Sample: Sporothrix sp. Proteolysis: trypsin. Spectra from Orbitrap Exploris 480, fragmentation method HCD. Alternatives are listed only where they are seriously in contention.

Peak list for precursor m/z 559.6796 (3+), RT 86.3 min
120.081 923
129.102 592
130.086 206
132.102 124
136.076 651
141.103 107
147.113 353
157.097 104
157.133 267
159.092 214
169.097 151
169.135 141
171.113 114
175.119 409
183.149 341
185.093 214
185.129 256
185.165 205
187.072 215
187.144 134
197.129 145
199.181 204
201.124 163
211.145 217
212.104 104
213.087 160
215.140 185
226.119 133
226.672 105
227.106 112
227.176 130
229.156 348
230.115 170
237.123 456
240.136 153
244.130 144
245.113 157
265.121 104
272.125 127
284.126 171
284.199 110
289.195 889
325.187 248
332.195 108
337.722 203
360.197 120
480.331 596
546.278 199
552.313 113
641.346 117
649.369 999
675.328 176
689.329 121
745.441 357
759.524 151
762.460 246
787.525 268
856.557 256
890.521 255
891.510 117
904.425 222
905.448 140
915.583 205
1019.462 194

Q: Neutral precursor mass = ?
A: The value is 1676.017 Da, the product of (m/z − 1.00728) and 3.

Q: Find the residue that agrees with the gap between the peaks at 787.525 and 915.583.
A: Observed difference: 128.058. Matching residue: glutamine (Q). Residue mass: 128.059.

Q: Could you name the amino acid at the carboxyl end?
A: It is arginine (R).

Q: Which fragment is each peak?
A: y1 = 175.12 | y4 = 552.31 | y5 = 649.37 | y5++ = 325.19 | y6 = 762.46 | y7 = 890.52 | b4 = 480.33 | b5++ = 289.20 | b6++ = 337.72 | b7 = 787.53 | b8 = 915.58 | a7 = 759.52 | imm(Y) = 136.08

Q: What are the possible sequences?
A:
- IRPLPPIQLPYTIR	0.99

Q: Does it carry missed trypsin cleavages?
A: None were missed.

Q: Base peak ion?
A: What appears at m/z 649.369 is y5, namely the last 5 residues (PYTIR), charge 1+.

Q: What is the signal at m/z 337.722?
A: m/z: 337.722 | Ion: b6++ | Description: the first 6 residues (IRPLPP), charge 2+